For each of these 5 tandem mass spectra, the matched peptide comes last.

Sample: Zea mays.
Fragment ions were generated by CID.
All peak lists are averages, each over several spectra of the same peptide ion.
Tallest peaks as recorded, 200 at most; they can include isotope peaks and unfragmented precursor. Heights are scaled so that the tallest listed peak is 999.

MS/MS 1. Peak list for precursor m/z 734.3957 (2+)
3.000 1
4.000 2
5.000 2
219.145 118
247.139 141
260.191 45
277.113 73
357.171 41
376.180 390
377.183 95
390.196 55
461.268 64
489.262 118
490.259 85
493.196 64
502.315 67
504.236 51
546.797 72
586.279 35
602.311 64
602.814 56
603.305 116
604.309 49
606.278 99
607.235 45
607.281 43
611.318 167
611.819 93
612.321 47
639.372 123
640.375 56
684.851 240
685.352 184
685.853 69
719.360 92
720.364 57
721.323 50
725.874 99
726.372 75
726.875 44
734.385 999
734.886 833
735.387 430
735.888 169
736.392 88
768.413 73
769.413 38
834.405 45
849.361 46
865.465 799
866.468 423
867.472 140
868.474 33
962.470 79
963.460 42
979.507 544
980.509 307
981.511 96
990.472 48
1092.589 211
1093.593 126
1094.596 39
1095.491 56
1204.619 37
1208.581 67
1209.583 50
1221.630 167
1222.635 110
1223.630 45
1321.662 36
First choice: VFEINPEHEIIK
Estimated confidence: 0.99
Monoisotopic mass: 1466.7769 Da
Matched intensity: 96%
Order taken from the database: none
Marked peaks:
  260.19 y2
  502.32 y4
  639.37 y5
  768.41 y6
  865.47 y7
  979.51 y8
  490.26 y8++
  1092.59 y9
  546.80 y9++
  1221.63 y10
  611.32 y10++
  684.85 y11++
  247.14 b2
  376.18 b3
  489.26 b4
  603.31 b5
  1095.49 b9
  1208.58 b10
  1321.66 b11
  962.47 y8-NH3
  602.31 y10-H2O++
  586.28 b5-NH3
  219.15 a2
  461.27 a4
  725.87 parent-NH3++
  734.39 parent++
  277.11 FE internal
  357.17 EIN internal
  390.20 FEI internal
  493.20 PEHE internal
  504.24 FEIN internal
  606.28 PEHEI internal
  719.36 PEHEII internal
  377.18 b3 isotope
  602.81 y10-H2O++ isotope
  604.31 b5 isotope
  607.28 PEHEI internal isotope
  611.82 y10++ isotope
  612.32 y10++ 2nd isotope
  640.38 y5 isotope
  685.35 y11++ isotope
  685.85 y11++ 2nd isotope
  720.36 PEHEII internal isotope
  726.37 parent-NH3++ isotope
  726.88 parent-NH3++ 2nd isotope
  734.89 parent++ isotope
  735.39 parent++ 2nd isotope
  735.89 parent++ 3rd isotope
  769.41 y6 isotope
  866.47 y7 isotope
  867.47 y7 2nd isotope
  868.47 y7 3rd isotope
  963.46 y8-NH3 isotope
  980.51 y8 isotope
  981.51 y8 2nd isotope
  1093.59 y9 isotope
  1094.60 y9 2nd isotope
  1209.58 b10 isotope
  1222.64 y10 isotope
  1223.63 y10 2nd isotope

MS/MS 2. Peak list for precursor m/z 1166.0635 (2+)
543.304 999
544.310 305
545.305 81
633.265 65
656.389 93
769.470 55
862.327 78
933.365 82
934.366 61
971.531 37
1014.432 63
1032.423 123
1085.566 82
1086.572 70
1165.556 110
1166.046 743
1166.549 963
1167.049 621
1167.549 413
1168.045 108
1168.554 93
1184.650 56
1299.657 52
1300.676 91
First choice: TTDVDTNDAVDVNSDLIPAEVK
Estimated confidence: 0.90
Monoisotopic mass: 2330.1125 Da
Matched intensity: 92%
Order taken from the database: T1-T6, N7-D8, D11-V12, S14-D15, P18-K22
Marked peaks:
  543.30 y5
  656.39 y6
  769.47 y7
  971.53 y9
  1085.57 y10
  1299.66 y12
  633.27 b6
  862.33 b8
  933.37 b9
  1032.42 b10
  1014.43 b10-H2O
  1166.05 parent++
  544.31 y5 isotope
  545.31 y5 2nd isotope
  934.37 b9 isotope
  1086.57 y10 isotope
  1166.55 parent++ isotope
  1167.05 parent++ 2nd isotope
  1167.55 parent++ 3rd isotope

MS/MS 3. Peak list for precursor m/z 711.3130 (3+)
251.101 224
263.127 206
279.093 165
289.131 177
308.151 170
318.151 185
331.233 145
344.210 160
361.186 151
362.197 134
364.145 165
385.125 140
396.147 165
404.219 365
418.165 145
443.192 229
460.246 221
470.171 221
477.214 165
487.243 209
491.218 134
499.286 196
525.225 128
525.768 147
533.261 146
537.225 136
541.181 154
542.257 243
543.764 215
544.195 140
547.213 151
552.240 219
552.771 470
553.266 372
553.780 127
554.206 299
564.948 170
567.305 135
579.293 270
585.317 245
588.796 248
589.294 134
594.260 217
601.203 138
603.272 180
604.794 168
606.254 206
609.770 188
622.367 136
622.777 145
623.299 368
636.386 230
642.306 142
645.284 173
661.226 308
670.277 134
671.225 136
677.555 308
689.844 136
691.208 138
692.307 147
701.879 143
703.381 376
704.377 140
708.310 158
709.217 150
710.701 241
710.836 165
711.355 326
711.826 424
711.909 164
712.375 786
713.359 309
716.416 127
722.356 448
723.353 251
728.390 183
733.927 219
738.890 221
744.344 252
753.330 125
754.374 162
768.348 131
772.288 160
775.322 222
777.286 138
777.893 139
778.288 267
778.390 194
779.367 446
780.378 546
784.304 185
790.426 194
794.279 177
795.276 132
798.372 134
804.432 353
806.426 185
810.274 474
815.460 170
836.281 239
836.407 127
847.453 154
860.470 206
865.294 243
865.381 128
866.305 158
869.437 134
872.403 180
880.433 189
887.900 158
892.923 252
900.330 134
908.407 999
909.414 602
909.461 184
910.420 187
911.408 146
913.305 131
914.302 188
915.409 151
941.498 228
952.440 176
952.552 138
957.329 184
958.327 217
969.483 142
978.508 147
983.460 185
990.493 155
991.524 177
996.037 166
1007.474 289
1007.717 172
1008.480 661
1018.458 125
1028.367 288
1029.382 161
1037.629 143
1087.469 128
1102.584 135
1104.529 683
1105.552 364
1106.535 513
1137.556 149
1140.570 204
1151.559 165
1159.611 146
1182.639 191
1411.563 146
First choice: YDDEADTFAPVEGVFDWR
Estimated confidence: 0.99
Monoisotopic mass: 2130.9171 Da
Matched intensity: 24%
Order taken from the database: Y1-D2, D3-D6, V14-D16, W17-R18
Marked peaks:
  361.19 y2
  722.36 y5
  779.37 y6
  908.41 y7
  1007.47 y8
  1104.53 y9
  552.77 y9++
  279.09 b2
  709.22 b6
  810.27 b7
  957.33 b8
  1028.37 b9
  606.25 y4-NH3
  543.76 y9-H2O++
  579.29 y10-H2O++
  691.21 b6-H2O
  251.10 a2
  364.15 DTF internal
  553.27 y9++ isotope
  723.35 y5 isotope
  909.41 y7 isotope
  910.42 y7 2nd isotope
  911.41 y7 3rd isotope
  958.33 b8 isotope
  1029.38 b9 isotope

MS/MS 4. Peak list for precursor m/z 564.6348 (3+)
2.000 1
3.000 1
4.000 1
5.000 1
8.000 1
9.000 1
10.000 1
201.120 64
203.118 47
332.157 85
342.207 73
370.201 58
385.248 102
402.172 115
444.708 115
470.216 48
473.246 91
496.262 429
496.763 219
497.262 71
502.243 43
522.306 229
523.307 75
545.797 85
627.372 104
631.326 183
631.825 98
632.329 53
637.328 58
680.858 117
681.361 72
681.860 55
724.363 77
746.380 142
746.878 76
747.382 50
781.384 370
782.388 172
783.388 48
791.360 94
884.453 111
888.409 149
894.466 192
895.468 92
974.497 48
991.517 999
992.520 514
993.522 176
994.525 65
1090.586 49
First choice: TVMVGNVPLGSDHPIR
Estimated confidence: 0.99
Monoisotopic mass: 1690.8825 Da
Matched intensity: 86%
Order taken from the database: T1-V2, G5-N6, P14-R16
Marked peaks:
  385.25 y3
  522.31 y4
  637.33 y5
  724.36 y6
  781.38 y7
  894.47 y8
  991.52 y9
  496.26 y9++
  1090.59 y10
  545.80 y10++
  631.33 y12++
  680.86 y13++
  746.38 y14++
  201.12 b2
  332.16 b3
  974.50 y9-NH3
  370.20 VGNV internal
  402.17 MVGN internal
  470.22 PLGSD internal
  496.76 y9++ isotope
  497.26 y9++ 2nd isotope
  523.31 y4 isotope
  631.83 y12++ isotope
  632.33 y12++ 2nd isotope
  681.36 y13++ isotope
  681.86 y13++ 2nd isotope
  746.88 y14++ isotope
  747.38 y14++ 2nd isotope
  782.39 y7 isotope
  783.39 y7 2nd isotope
  895.47 y8 isotope
  992.52 y9 isotope
  993.52 y9 2nd isotope
  994.53 y9 3rd isotope

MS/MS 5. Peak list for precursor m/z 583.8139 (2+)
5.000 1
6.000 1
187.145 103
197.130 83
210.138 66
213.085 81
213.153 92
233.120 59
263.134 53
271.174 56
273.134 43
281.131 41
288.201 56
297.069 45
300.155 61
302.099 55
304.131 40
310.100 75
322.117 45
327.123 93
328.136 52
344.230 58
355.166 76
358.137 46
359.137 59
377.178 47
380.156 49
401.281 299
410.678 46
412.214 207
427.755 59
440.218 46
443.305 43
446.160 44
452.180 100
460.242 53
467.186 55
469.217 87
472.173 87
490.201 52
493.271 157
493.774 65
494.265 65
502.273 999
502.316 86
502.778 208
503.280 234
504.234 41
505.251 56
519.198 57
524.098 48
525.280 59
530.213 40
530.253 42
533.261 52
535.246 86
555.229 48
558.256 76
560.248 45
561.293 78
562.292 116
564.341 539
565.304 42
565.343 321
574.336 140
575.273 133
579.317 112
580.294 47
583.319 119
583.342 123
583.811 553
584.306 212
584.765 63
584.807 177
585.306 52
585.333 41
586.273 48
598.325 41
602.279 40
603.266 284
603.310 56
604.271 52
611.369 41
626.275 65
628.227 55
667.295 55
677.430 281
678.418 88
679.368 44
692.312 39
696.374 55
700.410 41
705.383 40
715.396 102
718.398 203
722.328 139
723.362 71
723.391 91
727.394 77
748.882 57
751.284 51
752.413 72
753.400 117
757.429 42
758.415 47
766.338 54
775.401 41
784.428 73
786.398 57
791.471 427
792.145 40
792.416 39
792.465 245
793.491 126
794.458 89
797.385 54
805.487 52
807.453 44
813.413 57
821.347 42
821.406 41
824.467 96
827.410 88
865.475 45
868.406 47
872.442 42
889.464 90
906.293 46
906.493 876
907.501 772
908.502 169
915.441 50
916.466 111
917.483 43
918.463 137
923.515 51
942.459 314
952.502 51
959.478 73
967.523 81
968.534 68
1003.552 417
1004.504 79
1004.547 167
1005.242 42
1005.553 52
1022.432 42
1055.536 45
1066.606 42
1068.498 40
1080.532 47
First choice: YPDNIYLLR
Estimated confidence: 0.99
Monoisotopic mass: 1165.6132 Da
Matched intensity: 52%
Order taken from the database: L8-R9
Marked peaks:
  288.20 y2
  401.28 y3
  564.34 y4
  677.43 y5
  791.47 y6
  906.49 y7
  1003.55 y8
  502.27 y8++
  490.20 b4
  603.27 b5
  766.34 b6
  271.17 y2-NH3
  889.46 y7-NH3
  493.27 y8-H2O++
  358.14 b3-H2O
  472.17 b4-H2O
  233.12 a2
  575.27 a5
  583.81 parent++
  213.09 PD internal
  327.12 PDN internal
  493.77 y8-H2O++ isotope
  502.78 y8++ isotope
  503.28 y8++ 2nd isotope
  565.34 y4 isotope
  584.31 parent++ isotope
  584.81 parent++ 2nd isotope
  585.31 parent++ 3rd isotope
  604.27 b5 isotope
  792.47 y6 isotope
  907.50 y7 isotope
  908.50 y7 2nd isotope
  1004.55 y8 isotope
  1005.55 y8 2nd isotope